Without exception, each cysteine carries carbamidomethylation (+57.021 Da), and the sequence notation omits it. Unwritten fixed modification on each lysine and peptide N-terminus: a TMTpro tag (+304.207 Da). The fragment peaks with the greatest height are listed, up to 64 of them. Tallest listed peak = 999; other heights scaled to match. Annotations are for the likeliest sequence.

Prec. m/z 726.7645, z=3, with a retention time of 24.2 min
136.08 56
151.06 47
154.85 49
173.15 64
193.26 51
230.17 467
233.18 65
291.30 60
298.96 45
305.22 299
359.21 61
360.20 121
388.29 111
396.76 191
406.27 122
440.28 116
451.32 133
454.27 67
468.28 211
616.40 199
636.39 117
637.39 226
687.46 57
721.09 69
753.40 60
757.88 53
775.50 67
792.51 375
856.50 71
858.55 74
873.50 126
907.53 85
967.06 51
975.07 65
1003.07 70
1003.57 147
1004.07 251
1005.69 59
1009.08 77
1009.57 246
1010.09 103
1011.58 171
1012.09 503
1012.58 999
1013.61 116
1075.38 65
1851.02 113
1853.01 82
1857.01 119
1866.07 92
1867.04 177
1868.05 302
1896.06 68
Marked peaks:
- y1, 451.32
- y4, 792.51
- y4^2+, 396.76
- y5, 907.53
- y5^2+, 454.27
- b1, 468.28
- a1, 440.28
- precursor-NH3^3+, 721.09
- imm(Y), 136.08
- whole tag, 305.22
Call: YLKEEDANRK
Match probability: 0.90
Theoretical neutral mass: 2177.2626 Da
Matched intensity: 21%
Backbone bonds with an ion: 4 of 9
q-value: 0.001
Protein: Cell adhesion molecule 2 (Cadm2, Q8BLQ9)
Position in protein: 171-180
Taxon: Mus musculus
Precursor neutral mass: 2177.272 Da

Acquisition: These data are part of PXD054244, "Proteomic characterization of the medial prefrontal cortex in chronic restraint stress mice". Species sampled: Mus musculus. The sample: material: medial prefrontal cortex. Proteins were proteolysed with trypsin. Instrument for these spectra: Orbitrap Fusion Lumos.